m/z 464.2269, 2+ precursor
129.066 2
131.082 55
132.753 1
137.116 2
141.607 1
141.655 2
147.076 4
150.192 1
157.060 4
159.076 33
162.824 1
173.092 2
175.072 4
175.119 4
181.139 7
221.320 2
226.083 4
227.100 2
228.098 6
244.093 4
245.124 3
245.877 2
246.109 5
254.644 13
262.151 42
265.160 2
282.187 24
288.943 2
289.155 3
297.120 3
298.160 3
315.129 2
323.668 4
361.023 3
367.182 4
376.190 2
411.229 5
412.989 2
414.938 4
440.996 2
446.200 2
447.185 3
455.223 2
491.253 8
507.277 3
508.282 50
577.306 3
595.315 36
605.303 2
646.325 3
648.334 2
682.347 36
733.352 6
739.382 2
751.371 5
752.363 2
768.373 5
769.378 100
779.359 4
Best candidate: SASSSPETR(+6.02)
Conf.: 99%
PTMs: a heavy SILAC label on R9 | Formula: C29[13C]6H60N12O17 | Precursor mass error: -0.9 ppm | Intensity explained: 76% | Backbone bonds with an ion: 7 of 8 | Source protein: Serine/arginine repetitive matrix protein 2 (SRRM2, Q9UQ35) | Species: Homo sapiens | Observed mass: 926.439 Da | Residues the ladder does not order: S1-A2
Interpreted peaks:
129.066 2 unknown
131.082 55 a2
132.753 1 unknown
137.116 2 unknown
141.607 1 unknown
141.655 2 unknown
147.076 4 int SS-CO
150.192 1 unknown
157.060 4 int SS-H2O
159.076 33 b2
162.824 1 unknown
173.092 2 unknown
175.072 4 int SS
175.119 4 unknown
181.139 7 y1
221.320 2 unknown
226.083 4 unknown
227.100 2 int PE
228.098 6 b3-H2O
244.093 4 unknown
245.124 3 unknown
245.877 2 unknown
246.109 5 b3
254.644 13 y4^2
262.151 42 unknown
265.160 2 y2-NH3
282.187 24 y2
288.943 2 unknown
289.155 3 y5-H2O^2
297.120 3 unknown
298.160 3 y5^2
315.129 2 b4-H2O
323.668 4 unknown
361.023 3 unknown
367.182 4 unknown
376.190 2 y7-H2O^2
411.229 5 y3
412.989 2 unknown
414.938 4 unknown
440.996 2 unknown
446.200 2 unknown
447.185 3 unknown
455.223 2 precursor-H2O^2
491.253 8 y4-NH3
507.277 3 unknown
508.282 50 y4
577.306 3 y5-H2O
595.315 36 y5
605.303 2 unknown
646.325 3 unknown
648.334 2 unknown
682.347 36 y6
733.352 6 unknown
739.382 2 unknown
751.371 5 y7-H2O
752.363 2 unknown
768.373 5 unknown
769.378 100 y7
779.359 4 unknown

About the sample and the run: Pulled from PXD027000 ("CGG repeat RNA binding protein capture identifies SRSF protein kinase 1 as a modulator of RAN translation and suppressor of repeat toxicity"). The sample was prepared from Homo sapiens. Sample conditions: strain: HEK293T; material: cells; extract: FLAG pull-down of PP7-tagged RNA. The protease here was trypsin. These are HCD spectra acquired on Orbitrap Fusion.